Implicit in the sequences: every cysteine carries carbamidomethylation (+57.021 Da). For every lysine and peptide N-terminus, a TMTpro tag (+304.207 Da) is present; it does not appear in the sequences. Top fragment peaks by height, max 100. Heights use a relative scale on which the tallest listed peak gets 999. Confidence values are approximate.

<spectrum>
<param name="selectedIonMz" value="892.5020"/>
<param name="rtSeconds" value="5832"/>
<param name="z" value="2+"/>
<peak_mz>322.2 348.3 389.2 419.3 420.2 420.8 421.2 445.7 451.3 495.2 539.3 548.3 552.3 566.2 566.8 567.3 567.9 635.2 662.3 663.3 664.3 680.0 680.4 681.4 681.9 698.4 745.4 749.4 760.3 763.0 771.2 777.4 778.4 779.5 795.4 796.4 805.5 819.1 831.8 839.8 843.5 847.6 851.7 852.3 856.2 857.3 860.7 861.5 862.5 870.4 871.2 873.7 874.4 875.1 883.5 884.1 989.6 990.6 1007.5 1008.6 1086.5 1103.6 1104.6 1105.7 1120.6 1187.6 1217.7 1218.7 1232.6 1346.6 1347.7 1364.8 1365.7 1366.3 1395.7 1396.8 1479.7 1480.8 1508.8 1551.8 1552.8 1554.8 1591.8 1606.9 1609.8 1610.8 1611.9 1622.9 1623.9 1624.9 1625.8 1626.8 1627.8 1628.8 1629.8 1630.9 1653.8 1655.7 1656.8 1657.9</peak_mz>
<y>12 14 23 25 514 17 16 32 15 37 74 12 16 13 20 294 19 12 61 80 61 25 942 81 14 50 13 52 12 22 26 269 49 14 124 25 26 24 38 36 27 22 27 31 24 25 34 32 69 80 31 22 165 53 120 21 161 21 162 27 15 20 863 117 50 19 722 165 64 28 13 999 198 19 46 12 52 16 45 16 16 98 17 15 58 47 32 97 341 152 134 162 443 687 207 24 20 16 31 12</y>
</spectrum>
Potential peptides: {"DFPILVDQYLTR": "secure, 99%"}
Formula: C77[13C]7H131N17[15N]2O23
Theoretical neutral mass: 1782.9841 Da
Error: +3.0 ppm
Observed mass: 1782.989 Da
Peak labels: b1 420.2; a2 539.3; y4 552.3; b2 567.3; y5-18 662.3; y5-17 663.3; y5 680.4; y5+i 681.4; a4 749.4; b4 777.4; y6 795.4; y6+i 796.4; a5 862.5; parent-18(2+) 883.5; b6 989.6; y8 1007.5; y8+i 1008.6; y9-17 1103.6; b7 1104.6; b7+i 1105.7; y9 1120.6; y10 1217.7; y10+i 1218.7; b8 1232.6; y11 1364.8; y11+i 1365.7; b9 1395.7; b9+i 1396.8; b10 1508.8; b11 1609.8; b11+i 1610.8

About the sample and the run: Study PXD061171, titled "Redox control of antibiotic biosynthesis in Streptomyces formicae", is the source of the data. Sample from Streptomyces formicae. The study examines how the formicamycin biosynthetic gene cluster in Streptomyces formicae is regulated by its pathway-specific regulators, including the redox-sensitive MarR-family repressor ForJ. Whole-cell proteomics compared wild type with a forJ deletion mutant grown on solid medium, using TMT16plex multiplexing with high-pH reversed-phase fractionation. The sample: material: whole-cell biomass; medium: SFM agar; time: 5 days growth. Peptides were produced with trypsin as the protease. MS instrument: Orbitrap Eclipse | fragmentation: CID. MS2 resolution: low (0.5 m/z tolerance).